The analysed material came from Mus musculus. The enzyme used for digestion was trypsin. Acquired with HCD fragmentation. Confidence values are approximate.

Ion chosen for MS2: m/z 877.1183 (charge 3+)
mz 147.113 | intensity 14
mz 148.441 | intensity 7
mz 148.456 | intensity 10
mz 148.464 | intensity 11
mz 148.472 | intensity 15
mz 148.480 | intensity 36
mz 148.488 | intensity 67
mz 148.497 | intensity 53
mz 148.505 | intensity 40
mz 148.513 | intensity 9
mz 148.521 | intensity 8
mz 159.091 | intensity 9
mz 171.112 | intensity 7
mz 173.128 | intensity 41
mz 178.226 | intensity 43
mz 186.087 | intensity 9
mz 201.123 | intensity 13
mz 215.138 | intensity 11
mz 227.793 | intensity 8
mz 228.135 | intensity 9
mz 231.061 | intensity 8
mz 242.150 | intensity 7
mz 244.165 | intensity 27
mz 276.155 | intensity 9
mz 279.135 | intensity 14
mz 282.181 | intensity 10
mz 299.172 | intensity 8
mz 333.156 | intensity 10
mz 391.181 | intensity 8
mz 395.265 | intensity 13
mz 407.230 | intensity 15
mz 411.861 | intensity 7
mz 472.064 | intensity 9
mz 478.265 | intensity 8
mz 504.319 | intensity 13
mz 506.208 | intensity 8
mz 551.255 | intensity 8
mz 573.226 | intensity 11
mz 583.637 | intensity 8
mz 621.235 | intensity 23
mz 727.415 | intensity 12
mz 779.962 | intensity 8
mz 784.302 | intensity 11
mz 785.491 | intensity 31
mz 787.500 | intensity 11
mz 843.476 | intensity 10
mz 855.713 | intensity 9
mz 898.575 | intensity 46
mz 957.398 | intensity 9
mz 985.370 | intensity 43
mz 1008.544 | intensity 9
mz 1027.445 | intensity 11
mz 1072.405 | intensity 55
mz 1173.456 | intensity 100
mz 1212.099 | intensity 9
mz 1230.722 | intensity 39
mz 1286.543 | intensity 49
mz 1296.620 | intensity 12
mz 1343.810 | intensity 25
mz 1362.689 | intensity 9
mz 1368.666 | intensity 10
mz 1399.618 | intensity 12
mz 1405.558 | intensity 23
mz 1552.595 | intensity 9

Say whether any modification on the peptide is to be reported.
No, there is none to report.

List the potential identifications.
#1 KIYVPALIFGQLLTSSNYDDDEK, 99%

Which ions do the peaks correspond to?
y_10 at 1173.456, y_9 at 1072.405, y_11 at 1286.543, b_8 at 898.575, y_8 at 985.370, b_11 at 1230.722, b_7 at 785.491, b_12 at 1343.810, y_5 at 621.235, y_1 at 147.113, b_4 at 504.319, internal PALI at 395.265, y_12 at 1399.618, internal LT at 215.138, y_6 at 784.302, internal PAL at 282.181, internal FGQ at 333.156, y_2 at 276.155, internal GQ at 186.087, internal GQL at 299.172, y_4 at 506.208, y_3 at 391.181, internal DD at 231.061, internal QL at 242.150

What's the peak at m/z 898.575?
The peak at m/z 898.575 comes from b_8, that is, the first 8 residues (KIYVPALI), charge 1+.

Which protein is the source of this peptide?
DNA topoisomerase 2-alpha (Top2a, Q01320), residues 133 to 155.

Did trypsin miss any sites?
Missed cleavage count: 1; located after K1.

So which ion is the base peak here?
The peak at m/z 1173.456 is y_10: the last 10 residues (TSSNYDDDEK), charge 1+.